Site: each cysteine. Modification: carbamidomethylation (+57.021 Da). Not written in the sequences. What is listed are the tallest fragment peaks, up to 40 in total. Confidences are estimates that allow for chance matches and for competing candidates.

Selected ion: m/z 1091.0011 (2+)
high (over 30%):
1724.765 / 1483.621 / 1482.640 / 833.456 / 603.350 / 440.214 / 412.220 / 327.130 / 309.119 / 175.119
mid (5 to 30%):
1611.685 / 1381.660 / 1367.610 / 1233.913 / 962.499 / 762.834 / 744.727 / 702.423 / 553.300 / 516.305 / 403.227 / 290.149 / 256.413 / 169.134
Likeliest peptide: QSQILEDCNMEMVSLLDR
ID confidence: 0.99
Alternative assignments: none in contention
Mods: only the fixed ones; Chemical formula: C88H149N25O33S3; Theoretical neutral mass: 2179.9912 Da; Precursor error: -1.6 ppm; Share of listed intensity explained: 67%; Backbone bonds with an ion: 11 of 17; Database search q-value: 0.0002; Source protein: Rhoptry kinase family protein ROP39 (BN1205_072800, V4Z9F7); Location: 160-177; Taxon: Toxoplasma gondii; Stretches of unproven order: Q1-I4, C8-M10, S14-L15
Peak identities: 175.119 y(1); 290.149 y(2); 327.130 b(3)-NH3; 403.227 y(3); 440.214 b(4)-NH3; 553.300 b(5)-NH3; 603.350 y(5); 702.423 y(6); 833.456 y(7); 962.499 y(8); 1367.610 y(11); 1482.640 y(12); 1611.685 y(13); 1724.765 y(14)

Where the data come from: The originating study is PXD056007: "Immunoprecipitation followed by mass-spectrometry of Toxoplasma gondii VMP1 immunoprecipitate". Sampled organism(s): Toxoplasma gondii RH. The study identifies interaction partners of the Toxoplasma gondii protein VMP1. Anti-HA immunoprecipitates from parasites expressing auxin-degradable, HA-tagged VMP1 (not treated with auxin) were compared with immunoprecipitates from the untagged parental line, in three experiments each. Sample details: strain: RH TIR1; material: tachyzoites grown in human foreskin fibroblasts; genotype: VMP1 auxin-inducible degron, HA-tagged; treatment: no auxin (IAA); time: 48 h post-infection; extract: anti-HA immunoprecipitate. Enzyme: trypsin. Instrument = Q Exactive HF; fragmentation = HCD.